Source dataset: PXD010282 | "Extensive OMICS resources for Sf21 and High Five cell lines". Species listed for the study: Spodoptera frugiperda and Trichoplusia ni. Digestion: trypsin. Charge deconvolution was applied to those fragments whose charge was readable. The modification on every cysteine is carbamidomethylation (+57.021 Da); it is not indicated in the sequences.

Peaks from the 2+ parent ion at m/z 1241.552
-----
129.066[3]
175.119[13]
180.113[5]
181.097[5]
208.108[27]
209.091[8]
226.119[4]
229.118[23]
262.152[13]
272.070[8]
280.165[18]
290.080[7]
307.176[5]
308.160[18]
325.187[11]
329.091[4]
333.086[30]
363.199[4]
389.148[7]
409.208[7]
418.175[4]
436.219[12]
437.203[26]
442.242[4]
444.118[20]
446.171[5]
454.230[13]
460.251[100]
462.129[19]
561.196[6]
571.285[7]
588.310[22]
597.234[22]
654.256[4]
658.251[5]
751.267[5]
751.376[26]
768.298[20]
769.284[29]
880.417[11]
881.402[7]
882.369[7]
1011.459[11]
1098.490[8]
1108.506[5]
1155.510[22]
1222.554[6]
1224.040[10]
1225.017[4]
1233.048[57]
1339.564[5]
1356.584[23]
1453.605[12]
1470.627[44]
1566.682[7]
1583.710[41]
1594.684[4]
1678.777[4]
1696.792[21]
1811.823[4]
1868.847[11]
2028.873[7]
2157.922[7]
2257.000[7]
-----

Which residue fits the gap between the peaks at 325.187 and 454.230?
Gap of 129.043 observed, consistent with residue mass 129.043 for glutamate (E).

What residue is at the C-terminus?
Arginine, i.e. R.

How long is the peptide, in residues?
Its length is 22 residues.

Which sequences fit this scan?
- QPVECGDILNNSGSMEYQPTSR (very strong, 99%)

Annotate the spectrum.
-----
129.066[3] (unknown)
175.119[13] (y(1))
180.113[5] (unknown)
181.097[5] (unknown)
208.108[27] (b(2)-H2O)
209.091[8] (b(2)-NH3)
226.119[4] (b(2))
229.118[23] (internal-VE)
262.152[13] (y(2))
272.070[8] (internal-EC-H2O)
280.165[18] (unknown)
290.080[7] (internal-EC)
307.176[5] (b(3)-H2O)
308.160[18] (b(3)-NH3)
325.187[11] (b(3))
329.091[4] (unknown)
333.086[30] (internal-CGD)
363.199[4] (y(3))
389.148[7] (internal-VEC)
409.208[7] (unknown)
418.175[4] (unknown)
436.219[12] (b(4)-H2O)
437.203[26] (b(4)-NH3)
442.242[4] (y(4)-H2O)
444.118[20] (unknown)
446.171[5] (internal-VECG)
454.230[13] (b(4))
460.251[100] (y(4))
462.129[19] (internal-ECGD)
561.196[6] (unknown)
571.285[7] (y(5)-NH3)
588.310[22] (y(5))
597.234[22] (b(5)-NH3)
654.256[4] (b(6)-NH3)
658.251[5] (internal-PVECGD)
751.267[5] (unknown)
751.376[26] (y(6))
768.298[20] (b(7)-H2O)
769.284[29] (b(7)-NH3)
880.417[11] (y(7))
881.402[7] (unknown)
882.369[7] (b(8)-NH3)
1011.459[11] (y(8))
1098.490[8] (y(9))
1108.506[5] (b(10)-H2O)
1155.510[22] (y(10))
1222.554[6] (b(11)-H2O)
1224.040[10] (unknown)
1225.017[4] (unknown)
1233.048[57] (precursor-NH3++)
1339.564[5] (y(12)-NH3)
1356.584[23] (y(12))
1453.605[12] (y(13)-NH3)
1470.627[44] (y(13))
1566.682[7] (y(14)-NH3)
1583.710[41] (y(14))
1594.684[4] (unknown)
1678.777[4] (y(15)-H2O)
1696.792[21] (y(15))
1811.823[4] (y(16))
1868.847[11] (y(17))
2028.873[7] (y(18))
2157.922[7] (y(19))
2257.000[7] (y(20))
-----

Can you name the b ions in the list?
b2, b3 and b4.

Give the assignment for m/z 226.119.
m/z 226.119 corresponds to b(2), i.e. the first 2 residues (QP), charge 1+.

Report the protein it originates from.
Signal transducer and activator of transcription (LOC126910632, A0A9R0E0D9, Spodoptera frugiperda), residues 388 to 409; the same sequence is also encoded elsewhere (other genes: 3).

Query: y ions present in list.
y1, y2, y3, y4, y5, y6, y7, y8, y9, y10, y12, y13, y14, y15, y16, y17, y18, y19 and y20.